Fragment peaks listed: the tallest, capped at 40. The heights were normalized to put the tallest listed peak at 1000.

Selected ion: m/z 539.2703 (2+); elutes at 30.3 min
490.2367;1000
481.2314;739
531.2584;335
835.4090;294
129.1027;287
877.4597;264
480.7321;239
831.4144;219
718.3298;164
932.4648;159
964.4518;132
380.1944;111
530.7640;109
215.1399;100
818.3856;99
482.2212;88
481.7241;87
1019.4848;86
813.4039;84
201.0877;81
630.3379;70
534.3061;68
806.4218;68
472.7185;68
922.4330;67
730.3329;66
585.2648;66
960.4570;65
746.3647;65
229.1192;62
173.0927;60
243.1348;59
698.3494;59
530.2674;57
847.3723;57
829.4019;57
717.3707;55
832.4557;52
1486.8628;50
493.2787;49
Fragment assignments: 585.26 y(5); 698.35 y(6); 835.41 y(7); 964.45 y(8); 243.13 b(2); 380.19 b(3); 493.28 b(4); 630.34 b(5); 717.37 b(6); 831.41 b(7); 960.46 b(8); 480.73 b(8) 2+; 229.12 y(2)-H2O; 818.39 y(7)-NH3; 813.40 b(7)-H2O; 215.14 a(2); 932.46 a(8); 530.27 p-H2O 2+; 530.76 p-NH3 2+
Candidates:
  LEHIHSNEV (confident)
Formula: C46H72N14O16
Calculated mass: 1076.5251 Da
Share of listed intensity explained: 35%
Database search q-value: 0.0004
Taxon: Homo sapiens

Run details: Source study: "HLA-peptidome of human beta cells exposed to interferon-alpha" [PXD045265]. Source organism: Homo sapiens. Sample conditions: strain: ECN90 beta-cell line; material: pancreatic beta cells; treatment: interferon-alpha; fraction: even HPLC fractions pool. Proteolytic digestion was not part of the sample preparation. Note that the instrument was Q Exactive HF.